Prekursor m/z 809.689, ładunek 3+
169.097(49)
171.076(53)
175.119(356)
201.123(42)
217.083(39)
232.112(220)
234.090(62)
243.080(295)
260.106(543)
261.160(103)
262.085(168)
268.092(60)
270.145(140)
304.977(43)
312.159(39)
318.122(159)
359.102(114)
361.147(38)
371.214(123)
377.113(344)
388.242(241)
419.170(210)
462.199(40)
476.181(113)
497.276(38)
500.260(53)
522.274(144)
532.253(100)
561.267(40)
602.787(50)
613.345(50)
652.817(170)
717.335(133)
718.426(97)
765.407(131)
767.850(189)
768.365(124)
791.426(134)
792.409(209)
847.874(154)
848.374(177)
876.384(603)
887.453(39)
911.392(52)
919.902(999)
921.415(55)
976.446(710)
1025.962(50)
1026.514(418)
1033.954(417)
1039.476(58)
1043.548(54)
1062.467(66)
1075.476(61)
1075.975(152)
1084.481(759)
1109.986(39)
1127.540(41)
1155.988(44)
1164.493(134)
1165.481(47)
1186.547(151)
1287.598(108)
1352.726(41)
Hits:
1. VC[+57.0215]TDLSGC[+57.0215]TETC[+57.0215]PGC[+57.0215]VIEGRR, probability 99%
Mods: carbamidomethylation on C2, carbamidomethylation on C8, carbamidomethylation on C12 and carbamidomethylation on C15
Calculated monoisotopic mass: 2426.0447 Da
Matched intensity: 74%
Cleavages seen: 12 of 20
Measured neutral mass: 2426.045 Da
Stretches of unproven order: C8-T9, T11-C12, P13-E18, G19-R20
Annotated peaks:
169.097(49) "?"
171.076(53) "?"
175.119(356) "y(1)"
201.123(42) "internal-LS"
217.083(39) "internal-TD"
232.112(220) "a(2)"
234.090(62) "internal-C[+57.0215]T-CO"
243.080(295) "?"
260.106(543) "b(2)"
261.160(103) "?"
262.085(168) "internal-C[+57.0215]T"
268.092(60) "?"
270.145(140) "?"
304.977(43) "?"
312.159(39) "?"
318.122(159) "?"
359.102(114) "internal-C[+57.0215]TD-H2O"
361.147(38) "?"
371.214(123) "y(3)-NH3"
377.113(344) "internal-C[+57.0215]TD"
388.242(241) "y(3)"
419.170(210) "?"
462.199(40) "?"
476.181(113) "b(4)"
497.276(38) "?"
500.260(53) "y(4)-NH3"
522.274(144) "y(9)++"
532.253(100) "?"
561.267(40) "?"
602.787(50) "?"
613.345(50) "y(5)-NH3"
652.817(170) "y(11)++"
717.335(133) "y(12)++"
718.426(97) "?"
765.407(131) "?"
767.850(189) "?"
768.365(124) "?"
791.426(134) "?"
792.409(209) "?"
847.874(154) "y(14)++"
848.374(177) "y(14)++ isotope"
876.384(603) "y(15)++"
887.453(39) "?"
911.392(52) "y(16)-NH3++"
919.902(999) "y(16)++"
921.415(55) "?"
976.446(710) "y(17)++"
1025.962(50) "?"
1026.514(418) "y(9)-NH3"
1033.954(417) "y(18)++"
1039.476(58) "?"
1043.548(54) "y(9)"
1062.467(66) "?"
1075.476(61) "y(19)-H2O++"
1075.975(152) "y(19)-NH3++"
1084.481(759) "y(19)++"
1109.986(39) "?"
1127.540(41) "?"
1155.988(44) "y(20)-NH3++"
1164.493(134) "y(20)++"
1165.481(47) "?"
1186.547(151) "y(10)-NH3"
1287.598(108) "y(11)-NH3"
1352.726(41) "?"

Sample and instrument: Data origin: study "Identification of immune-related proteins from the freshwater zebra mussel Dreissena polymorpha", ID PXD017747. The sample analysed here came from Dreissena polymorpha. Peptides were generated by digestion with trypsin. Analysis was carried out on Q Exactive HF.